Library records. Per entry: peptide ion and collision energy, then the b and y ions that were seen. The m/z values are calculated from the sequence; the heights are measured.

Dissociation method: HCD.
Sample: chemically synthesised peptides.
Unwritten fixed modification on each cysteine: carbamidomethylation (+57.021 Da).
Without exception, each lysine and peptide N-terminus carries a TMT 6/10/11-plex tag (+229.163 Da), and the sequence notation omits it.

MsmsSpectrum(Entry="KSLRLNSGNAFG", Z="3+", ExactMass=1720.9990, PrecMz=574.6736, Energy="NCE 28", mz_array=np.array([223.108, 294.145, 294.218, 472.326, 585.890, 657.917, 714.938, 750.457]), intensity_array=np.array([455, 29, 15, 15, 15, 44, 500, 999]), label=["y2", "y3", "b1^2", "b4^2", "b6^2", "b8^2", "b9^2", "b10^2"])

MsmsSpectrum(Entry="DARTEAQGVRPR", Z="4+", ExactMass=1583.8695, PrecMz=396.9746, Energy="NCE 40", mz_array=np.array([136.589, 175.119, 214.640, 264.174, 272.172, 286.671, 292.685, 337.195, 345.197, 356.714, 390.555, 392.233, 401.716, 414.234, 416.234, 428.273, 437.235, 438.576, 456.754, 470.927, 501.264, 507.278, 529.775, 579.309, 584.363, 712.421, 783.458, 802.426, 873.463, 1058.543]), intensity_array=np.array([30, 529, 20, 20, 659, 130, 70, 70, 999, 80, 20, 340, 509, 480, 170, 70, 230, 10, 190, 10, 180, 390, 110, 30, 80, 30, 30, 20, 20, 10]), label=["y2^2", "y1", "y3^2", "y4^2", "y2", "b3^2", "y5^2", "b4^2", "b1", "y6^2", "y10^3", "y7^2", "b5^2", "y11^3", "b2", "y3", "b6^2", "b10^3", "y8^2", "b11^3", "b7^2", "y9^2", "b8^2", "b9^2", "y5", "y6", "y7", "b5", "b6", "b8"])

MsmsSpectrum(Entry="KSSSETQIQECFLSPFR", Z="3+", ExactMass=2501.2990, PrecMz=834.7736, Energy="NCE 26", mz_array=np.array([175.119, 294.218, 337.734, 381.250, 419.240, 424.766, 463.731, 489.287, 506.272, 539.811, 587.428, 592.282, 603.840, 619.356, 648.824, 660.382, 712.853, 724.411, 763.377, 766.425, 788.933, 848.524, 868.948, 926.455, 942.482, 977.567, 999.024, 1042.540, 1055.498, 1078.615, 1164.601, 1183.556, 1206.673, 1296.641, 1319.757, 1424.699, 1447.816]), intensity_array=np.array([100, 30, 20, 40, 260, 60, 10, 250, 310, 240, 30, 20, 999, 130, 20, 659, 10, 450, 10, 130, 330, 10, 160, 230, 140, 60, 160, 130, 240, 40, 40, 320, 90, 130, 50, 30, 20]), label=["y1", "b1^2", "b2^2", "b3^2", "y3", "b4^2", "y7^2", "b5^2", "y4", "b6^2", "b1", "y9^2", "b7^2", "y5", "y10^2", "b8^2", "y11^2", "b9^2", "y12^2", "y6", "b10^2", "b4", "b11^2", "y7", "b12^2", "b5", "b13^2", "b14^2", "y8", "b6", "b16^2", "y9", "b7", "y10", "b8", "y11", "b9"])

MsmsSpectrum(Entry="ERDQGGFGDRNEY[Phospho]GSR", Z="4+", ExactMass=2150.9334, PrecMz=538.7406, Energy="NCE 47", mz_array=np.array([175.119, 258.161, 262.151, 315.674, 319.172, 359.213, 379.703, 408.214, 436.725, 449.892, 481.198, 487.906, 510.259, 515.314, 530.920, 538.770, 562.202, 567.222, 596.283, 630.341, 640.756, 691.245, 697.778, 805.288, 872.442]), intensity_array=np.array([999, 230, 260, 779, 749, 380, 70, 110, 380, 130, 350, 80, 290, 70, 230, 300, 539, 300, 959, 490, 100, 220, 110, 250, 80]), label=["y1", "b2^2", "y2", "b3^2", "y3", "b1", "b4^2", "b5^2", "b6^2", "b10^3", "y7^2", "b11^3", "b7^2", "b2", "b12^3", "b8^2", "y4", "y9^2", "b9^2", "b3", "y10^2", "y5", "y12^2", "y6", "b6"])